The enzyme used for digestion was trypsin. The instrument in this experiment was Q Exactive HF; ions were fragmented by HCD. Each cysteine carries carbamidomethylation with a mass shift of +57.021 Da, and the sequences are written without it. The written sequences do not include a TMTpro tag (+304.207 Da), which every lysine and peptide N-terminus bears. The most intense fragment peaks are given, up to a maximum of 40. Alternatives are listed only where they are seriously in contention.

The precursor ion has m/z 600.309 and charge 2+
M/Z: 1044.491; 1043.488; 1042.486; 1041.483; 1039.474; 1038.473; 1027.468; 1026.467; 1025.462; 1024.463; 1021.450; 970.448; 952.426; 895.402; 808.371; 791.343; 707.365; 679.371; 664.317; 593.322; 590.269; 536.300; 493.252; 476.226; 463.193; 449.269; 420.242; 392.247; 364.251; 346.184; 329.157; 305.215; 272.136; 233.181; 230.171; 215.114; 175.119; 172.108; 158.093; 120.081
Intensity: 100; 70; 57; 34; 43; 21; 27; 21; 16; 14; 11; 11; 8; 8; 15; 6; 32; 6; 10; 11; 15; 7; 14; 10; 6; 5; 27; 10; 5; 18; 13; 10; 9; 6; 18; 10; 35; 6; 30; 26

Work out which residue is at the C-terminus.
Residue: arginine (R).

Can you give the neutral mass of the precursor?
1198.603 Da, the result of (m/z minus 1.00728) times 2.

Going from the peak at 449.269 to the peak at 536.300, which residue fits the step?
The spacing of 87.031 matches serine (S), whose residue mass is 87.032.

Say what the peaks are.
120.081 → imm F
158.093 → y1-NH3
175.119 → y1
215.114 → y2-NH3
272.136 → y3-NH3
305.215 → tag ion
329.157 → y4-NH3
346.184 → y4
364.251 → a1
392.247 → b1
449.269 → b2
476.226 → y5-NH3
493.252 → y5
536.300 → b3
590.269 → y6-NH3
593.322 → b4
664.317 → y7
679.371 → a5
707.365 → b5
791.343 → y9-NH3
808.371 → y9

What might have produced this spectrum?
#1 SGSGNFGGGR	99%

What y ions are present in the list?
y1, y4, y5, y7 and y9.

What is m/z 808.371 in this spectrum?
At m/z 808.371 the ion is y9, which denotes the last 9 residues (GSGNFGGGR), charge 1+.